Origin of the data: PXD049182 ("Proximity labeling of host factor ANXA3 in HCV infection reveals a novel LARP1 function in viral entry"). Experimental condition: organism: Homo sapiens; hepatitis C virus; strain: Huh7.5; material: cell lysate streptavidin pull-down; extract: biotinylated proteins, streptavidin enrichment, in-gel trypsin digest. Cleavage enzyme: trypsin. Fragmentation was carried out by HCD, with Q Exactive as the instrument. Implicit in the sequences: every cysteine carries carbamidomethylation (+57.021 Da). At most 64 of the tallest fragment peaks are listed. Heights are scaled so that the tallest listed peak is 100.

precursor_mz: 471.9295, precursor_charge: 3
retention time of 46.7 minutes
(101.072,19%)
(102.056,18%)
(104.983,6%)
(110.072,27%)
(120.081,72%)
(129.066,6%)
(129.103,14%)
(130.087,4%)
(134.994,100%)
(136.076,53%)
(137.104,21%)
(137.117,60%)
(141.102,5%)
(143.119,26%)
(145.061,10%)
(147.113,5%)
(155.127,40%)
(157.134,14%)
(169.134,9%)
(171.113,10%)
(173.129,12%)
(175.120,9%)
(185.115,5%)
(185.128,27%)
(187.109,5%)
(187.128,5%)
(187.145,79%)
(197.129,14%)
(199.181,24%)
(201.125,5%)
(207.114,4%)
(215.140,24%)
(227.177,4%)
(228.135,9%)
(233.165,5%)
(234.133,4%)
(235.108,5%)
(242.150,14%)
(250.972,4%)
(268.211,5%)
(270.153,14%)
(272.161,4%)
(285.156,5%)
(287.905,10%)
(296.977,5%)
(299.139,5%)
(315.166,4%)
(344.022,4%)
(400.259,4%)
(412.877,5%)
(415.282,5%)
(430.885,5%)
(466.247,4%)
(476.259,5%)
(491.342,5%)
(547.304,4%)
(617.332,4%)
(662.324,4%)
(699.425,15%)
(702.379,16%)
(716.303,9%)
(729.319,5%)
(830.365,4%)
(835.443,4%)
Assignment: TLNNK(+8.01)FASFIDK(+8.01), weak
Precursor neutral mass: 1412.767 Da
Annotation: 120.081 imm. F | 137.117 y1-H2O+ | 155.127 y1+ | 187.145 a2+ | 197.129 b2-H2O+ | 215.140 b2+ | 270.153 y2+ | 466.247 parent-NH3+++ | 617.332 y5+ | 835.443 y7+